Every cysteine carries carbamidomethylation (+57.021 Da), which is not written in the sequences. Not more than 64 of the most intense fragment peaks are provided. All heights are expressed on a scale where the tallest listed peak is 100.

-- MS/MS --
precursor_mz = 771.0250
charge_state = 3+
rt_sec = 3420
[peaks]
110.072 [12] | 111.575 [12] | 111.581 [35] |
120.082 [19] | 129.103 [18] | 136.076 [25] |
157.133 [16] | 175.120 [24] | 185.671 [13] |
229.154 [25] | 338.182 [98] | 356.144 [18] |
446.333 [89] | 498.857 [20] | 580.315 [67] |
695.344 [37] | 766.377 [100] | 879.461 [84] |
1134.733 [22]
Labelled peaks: 136.076 (immonium Y); 175.120 (y1); 338.182 (y2); 356.144 (internal PEE); 580.315 (y4); 695.344 (y5); 766.377 (y6); 879.461 (y7)
Assignment: NSNEQTPEEMASLIADLEYR picked at isotope +1
Est. probability: 0.90
Modified residues: none
Matched intensity: 62%
From protein: DNA ligase 4 (LIG4, P49917)
Residues: 783-802
Taxon: Homo sapiens

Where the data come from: Taxonomy: Homo sapiens. Digestion enzyme: trypsin. The fragments were produced by HCD.